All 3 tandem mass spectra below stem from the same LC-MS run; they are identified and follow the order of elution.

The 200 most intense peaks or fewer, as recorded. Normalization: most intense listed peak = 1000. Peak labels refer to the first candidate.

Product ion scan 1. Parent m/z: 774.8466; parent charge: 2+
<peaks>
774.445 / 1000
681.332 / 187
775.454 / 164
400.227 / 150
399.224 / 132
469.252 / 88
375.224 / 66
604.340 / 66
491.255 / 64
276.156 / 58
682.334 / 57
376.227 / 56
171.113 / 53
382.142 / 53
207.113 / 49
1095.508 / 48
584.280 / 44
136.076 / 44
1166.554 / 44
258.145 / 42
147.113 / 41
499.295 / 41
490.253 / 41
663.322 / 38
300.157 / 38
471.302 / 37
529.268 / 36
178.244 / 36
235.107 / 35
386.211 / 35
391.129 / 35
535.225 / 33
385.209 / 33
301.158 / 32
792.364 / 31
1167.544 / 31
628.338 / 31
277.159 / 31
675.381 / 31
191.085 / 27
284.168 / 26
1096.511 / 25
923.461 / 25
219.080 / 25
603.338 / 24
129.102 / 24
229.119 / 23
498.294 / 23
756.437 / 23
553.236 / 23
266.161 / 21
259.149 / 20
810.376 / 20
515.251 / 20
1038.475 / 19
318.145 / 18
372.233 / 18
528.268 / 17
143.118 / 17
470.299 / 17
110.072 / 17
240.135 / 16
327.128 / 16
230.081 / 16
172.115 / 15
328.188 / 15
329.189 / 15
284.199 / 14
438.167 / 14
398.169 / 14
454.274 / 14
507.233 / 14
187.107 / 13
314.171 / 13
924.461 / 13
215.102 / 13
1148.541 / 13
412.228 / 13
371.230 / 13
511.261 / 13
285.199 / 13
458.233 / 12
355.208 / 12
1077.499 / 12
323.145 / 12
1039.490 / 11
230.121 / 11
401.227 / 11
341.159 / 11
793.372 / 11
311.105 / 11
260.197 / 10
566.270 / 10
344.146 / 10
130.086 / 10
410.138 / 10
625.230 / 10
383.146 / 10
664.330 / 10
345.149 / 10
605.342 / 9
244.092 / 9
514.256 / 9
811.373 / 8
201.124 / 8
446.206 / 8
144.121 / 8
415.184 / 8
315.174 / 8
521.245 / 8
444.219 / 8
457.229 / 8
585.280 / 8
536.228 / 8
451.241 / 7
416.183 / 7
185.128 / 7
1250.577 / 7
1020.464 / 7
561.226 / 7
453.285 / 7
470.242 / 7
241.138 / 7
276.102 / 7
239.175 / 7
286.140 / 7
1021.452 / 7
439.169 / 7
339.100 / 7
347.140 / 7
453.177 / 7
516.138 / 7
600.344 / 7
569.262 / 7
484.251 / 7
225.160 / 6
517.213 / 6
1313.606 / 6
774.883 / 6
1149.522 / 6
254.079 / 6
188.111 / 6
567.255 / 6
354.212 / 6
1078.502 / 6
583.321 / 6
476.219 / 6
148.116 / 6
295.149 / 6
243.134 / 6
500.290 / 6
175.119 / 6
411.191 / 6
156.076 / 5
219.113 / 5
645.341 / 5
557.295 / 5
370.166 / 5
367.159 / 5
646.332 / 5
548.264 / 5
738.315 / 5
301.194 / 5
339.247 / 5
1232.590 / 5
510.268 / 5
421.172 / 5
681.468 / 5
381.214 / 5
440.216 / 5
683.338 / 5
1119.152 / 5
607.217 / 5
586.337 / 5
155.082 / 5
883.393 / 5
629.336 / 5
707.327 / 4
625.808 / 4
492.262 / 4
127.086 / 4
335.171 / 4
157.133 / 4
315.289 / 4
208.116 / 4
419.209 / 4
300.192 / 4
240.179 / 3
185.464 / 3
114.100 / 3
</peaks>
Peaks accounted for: immonium H = 110.072 | y1-H2O = 129.102 | y1-NH3 = 130.086 | immonium Y = 136.076 | y1 = 147.113 | y1 isotope = 148.116 | a2 = 207.113 | a2 isotope = 208.116 | b2 = 235.107 | int(AGD) = 244.092 | y2-H2O = 266.161 | int(M[Oxidation]AG) = 276.102 | y2 = 284.168 | int(GDI) = 286.140 | b3-CH4SO = 318.145 | int(GGAH) = 323.145 | int(PN[Deamidated]GG) = 327.128 | y3 = 355.208 | b3 = 382.142 | b3 isotope = 383.146 | int(M[Oxidation]AGD) = 391.129 | int(PN[Deamidated]GGA) = 398.169 | y4 = 412.228 | int(GDIE) = 415.184 | b5-CH4SO = 446.206 | b4 = 453.177 | y5 = 469.252 | int(PN[Deamidated]GGAH) = 535.225 | int(PN[Deamidated]GGAH) isotope = 536.228 | y11^2 = 548.264 | y6-NH3 = 567.255 | y6 = 584.280 | y6 isotope = 585.280 | b6-H2O = 607.217 | b6 = 625.230 | y7 = 681.332 | y7 isotope = 682.334 | y7 2nd isotope = 683.338 | b7 = 738.315 | y8-H2O = 792.364 | y8-H2O isotope = 793.372 | y8 = 810.376 | y8 isotope = 811.373 | y9 = 923.461 | y9 isotope = 924.461 | y10-H2O = 1020.464 | y10-NH3 = 1021.452 | y10 = 1038.475 | y11-H2O = 1077.499 | y11-H2O isotope = 1078.502 | y11 = 1095.508 | y11 isotope = 1096.511 | y12-H2O = 1148.541 | y12-NH3 = 1149.522 | y12 = 1166.554
First choice: AYM[Oxidation]AGDIEPN[Deamidated]GGAHK via the M+1 peak
Reliability: 90%
PTMs: oxidation on M3 and deamidation on N10 | Formula: C65H98N18O24S | Calculated monoisotopic mass: 1546.6722 Da | Bonds covered: 13 of 14

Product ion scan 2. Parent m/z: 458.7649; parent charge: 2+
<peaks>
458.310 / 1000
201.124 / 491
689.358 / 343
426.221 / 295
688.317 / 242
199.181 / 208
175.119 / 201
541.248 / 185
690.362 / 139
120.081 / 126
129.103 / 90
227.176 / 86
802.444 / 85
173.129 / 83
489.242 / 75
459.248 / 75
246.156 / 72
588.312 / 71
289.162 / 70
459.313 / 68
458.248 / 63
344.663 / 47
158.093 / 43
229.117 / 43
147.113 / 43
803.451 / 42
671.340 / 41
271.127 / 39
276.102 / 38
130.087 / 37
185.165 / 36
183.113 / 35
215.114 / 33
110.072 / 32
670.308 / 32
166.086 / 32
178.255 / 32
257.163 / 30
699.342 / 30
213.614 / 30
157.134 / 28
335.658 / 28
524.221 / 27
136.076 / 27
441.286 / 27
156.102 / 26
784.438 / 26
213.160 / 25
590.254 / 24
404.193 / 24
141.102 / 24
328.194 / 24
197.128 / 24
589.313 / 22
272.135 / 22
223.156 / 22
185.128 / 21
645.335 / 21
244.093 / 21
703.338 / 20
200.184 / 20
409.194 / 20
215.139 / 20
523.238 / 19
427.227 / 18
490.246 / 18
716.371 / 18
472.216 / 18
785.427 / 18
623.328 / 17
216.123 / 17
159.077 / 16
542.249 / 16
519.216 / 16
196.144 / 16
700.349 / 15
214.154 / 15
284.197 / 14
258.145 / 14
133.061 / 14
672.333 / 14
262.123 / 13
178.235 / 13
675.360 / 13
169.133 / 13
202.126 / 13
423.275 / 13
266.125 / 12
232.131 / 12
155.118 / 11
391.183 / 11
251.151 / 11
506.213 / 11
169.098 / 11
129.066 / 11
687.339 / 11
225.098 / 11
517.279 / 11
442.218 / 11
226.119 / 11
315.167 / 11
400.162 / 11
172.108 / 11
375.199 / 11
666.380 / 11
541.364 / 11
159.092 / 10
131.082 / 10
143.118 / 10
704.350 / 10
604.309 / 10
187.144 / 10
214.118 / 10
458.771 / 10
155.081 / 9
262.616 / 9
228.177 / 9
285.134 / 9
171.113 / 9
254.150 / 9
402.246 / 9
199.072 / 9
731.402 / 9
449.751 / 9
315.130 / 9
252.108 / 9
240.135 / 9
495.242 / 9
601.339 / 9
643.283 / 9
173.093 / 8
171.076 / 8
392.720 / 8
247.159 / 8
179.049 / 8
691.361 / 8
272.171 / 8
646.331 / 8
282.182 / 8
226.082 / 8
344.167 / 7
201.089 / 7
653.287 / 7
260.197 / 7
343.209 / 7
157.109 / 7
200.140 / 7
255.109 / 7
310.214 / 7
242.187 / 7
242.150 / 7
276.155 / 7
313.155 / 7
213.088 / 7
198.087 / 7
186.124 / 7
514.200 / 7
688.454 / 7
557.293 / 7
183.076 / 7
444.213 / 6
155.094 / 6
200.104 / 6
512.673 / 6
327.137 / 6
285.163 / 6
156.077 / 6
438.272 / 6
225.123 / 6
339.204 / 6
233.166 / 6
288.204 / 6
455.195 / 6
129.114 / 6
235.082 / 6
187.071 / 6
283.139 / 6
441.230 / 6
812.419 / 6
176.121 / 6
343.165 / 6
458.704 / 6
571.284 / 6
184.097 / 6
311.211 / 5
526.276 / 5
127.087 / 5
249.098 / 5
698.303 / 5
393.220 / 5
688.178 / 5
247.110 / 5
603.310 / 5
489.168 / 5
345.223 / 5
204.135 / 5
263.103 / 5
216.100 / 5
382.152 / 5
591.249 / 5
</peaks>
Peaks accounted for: immonium R = 129.114 | y1-H2O = 157.109 | y1-NH3 = 158.093 | y1 = 175.119 | y1 isotope = 176.121 | a2 = 199.181 | a2 isotope = 200.184 | b2 = 227.176 | b2 isotope = 228.177 | y2 = 246.156 | y2 isotope = 247.159 | b3-H2O = 310.214 | int(NEA) = 315.130 | int(TVN) = 315.167 | y3 = 375.199 | y7-H2O^2 = 392.720 | y7-H2O^2 isotope = 393.220 | parent-NH3^2 = 449.751 | y4-NH3 = 472.216 | y4 = 489.242 | y4 isotope = 490.246 | y5-NH3 = 571.284 | y5 = 588.312 | y5 isotope = 589.313 | y6-NH3 = 672.333 | y6 = 689.358 | y6 isotope = 690.362 | y6 2nd isotope = 691.361 | y7-H2O = 784.438 | y7 = 802.444 | y7 isotope = 803.451
First choice: ILTVNEAR via the M+1 peak
Reliability: 90%
PTMs: none | Formula: C39H70N12O13 | Calculated monoisotopic mass: 914.5185 Da | Bonds covered: 7 of 7

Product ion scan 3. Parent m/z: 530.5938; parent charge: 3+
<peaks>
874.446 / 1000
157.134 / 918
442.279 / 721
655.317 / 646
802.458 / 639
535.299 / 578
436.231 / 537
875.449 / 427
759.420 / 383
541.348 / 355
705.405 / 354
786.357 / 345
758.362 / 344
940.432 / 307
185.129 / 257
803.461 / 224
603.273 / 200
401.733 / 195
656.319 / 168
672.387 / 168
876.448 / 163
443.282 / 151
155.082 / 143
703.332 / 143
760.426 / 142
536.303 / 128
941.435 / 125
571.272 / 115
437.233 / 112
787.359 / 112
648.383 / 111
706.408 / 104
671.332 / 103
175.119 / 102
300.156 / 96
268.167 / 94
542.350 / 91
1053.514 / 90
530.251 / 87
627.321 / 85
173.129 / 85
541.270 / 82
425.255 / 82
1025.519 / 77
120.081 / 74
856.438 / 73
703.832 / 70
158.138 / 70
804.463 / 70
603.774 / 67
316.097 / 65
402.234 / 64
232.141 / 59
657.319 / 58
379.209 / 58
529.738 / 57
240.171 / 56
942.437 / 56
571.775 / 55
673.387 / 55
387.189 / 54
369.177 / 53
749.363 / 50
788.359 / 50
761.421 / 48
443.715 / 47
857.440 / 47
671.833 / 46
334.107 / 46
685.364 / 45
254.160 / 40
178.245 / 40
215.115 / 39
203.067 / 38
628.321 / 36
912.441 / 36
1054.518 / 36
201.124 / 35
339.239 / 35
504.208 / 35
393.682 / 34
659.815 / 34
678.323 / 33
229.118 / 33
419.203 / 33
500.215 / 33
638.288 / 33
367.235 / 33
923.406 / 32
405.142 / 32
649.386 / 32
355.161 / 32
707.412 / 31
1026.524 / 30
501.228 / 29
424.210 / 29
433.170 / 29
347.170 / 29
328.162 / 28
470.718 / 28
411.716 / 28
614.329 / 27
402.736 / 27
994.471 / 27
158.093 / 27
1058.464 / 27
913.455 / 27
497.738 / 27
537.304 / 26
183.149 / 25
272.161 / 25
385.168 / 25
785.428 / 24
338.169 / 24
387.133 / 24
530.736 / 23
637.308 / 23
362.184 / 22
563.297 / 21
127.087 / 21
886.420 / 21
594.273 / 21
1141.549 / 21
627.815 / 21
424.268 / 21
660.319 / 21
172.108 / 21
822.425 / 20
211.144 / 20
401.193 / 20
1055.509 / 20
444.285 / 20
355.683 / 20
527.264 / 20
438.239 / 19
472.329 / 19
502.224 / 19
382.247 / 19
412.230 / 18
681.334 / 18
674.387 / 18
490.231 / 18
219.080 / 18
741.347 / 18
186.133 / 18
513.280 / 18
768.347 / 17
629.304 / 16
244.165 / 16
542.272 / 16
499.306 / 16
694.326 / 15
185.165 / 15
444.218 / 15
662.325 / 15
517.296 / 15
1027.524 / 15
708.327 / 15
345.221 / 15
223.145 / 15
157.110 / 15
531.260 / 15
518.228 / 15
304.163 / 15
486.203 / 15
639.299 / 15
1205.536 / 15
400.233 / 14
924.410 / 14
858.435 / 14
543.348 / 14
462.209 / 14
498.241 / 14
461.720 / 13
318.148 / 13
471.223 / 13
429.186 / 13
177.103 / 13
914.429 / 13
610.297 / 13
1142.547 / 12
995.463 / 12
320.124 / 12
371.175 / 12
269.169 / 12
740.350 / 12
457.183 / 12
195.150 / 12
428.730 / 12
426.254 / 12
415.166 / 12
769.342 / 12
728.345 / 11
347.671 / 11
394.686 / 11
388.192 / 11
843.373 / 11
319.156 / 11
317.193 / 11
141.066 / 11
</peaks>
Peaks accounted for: immonium F = 120.081 | y1-H2O = 157.110 | a2 = 157.134 | y1-NH3 = 158.093 | a2 isotope = 158.138 | y1 = 175.119 | b2 = 185.129 | b2 isotope = 186.133 | a3 = 244.165 | b3 = 272.161 | y3 = 317.193 | b4-H2O = 367.235 | y4-CH4SO = 400.233 | y8-CH4SO^2 = 411.716 | y8^2 = 443.715 | y8^2 isotope = 444.218 | y9^2 = 501.228 | y5 = 563.297 | y11-CH4SO^2 = 571.272 | y11-CH4SO^2 isotope = 571.775 | y11-H2O^2 = 594.273 | y11^2 = 603.273 | y11^2 isotope = 603.774 | y6-CH4SO = 614.329 | y12-CH4SO^2 = 627.815 | y12^2 = 659.815 | y12^2 isotope = 660.319 | y13-CH4SO^2 = 671.332 | y13-CH4SO^2 isotope = 671.833 | y6 = 678.323 | y7-CH4SO = 685.364 | y13-H2O^2 = 694.326 | y13^2 = 703.332 | y13^2 isotope = 703.832 | y7 = 749.363 | y8-CH4SO = 822.425 | y8 = 886.420 | y10-CH4SO = 994.471 | y10 = 1058.464 | y11 = 1205.536
First choice: ALSIFGDHADVM[Oxidation]AAR
Reliability: 98%
PTMs: oxidation on M12 | Formula: C68H108N20O22S | Calculated monoisotopic mass: 1588.7668 Da | Bonds covered: 11 of 14

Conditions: The sample was sourced from Moorella thermoacetica ATCC 39073. The digestion used trypsin. Fragment spectra were generated by HCD and measured on Orbitrap Fusion Lumos.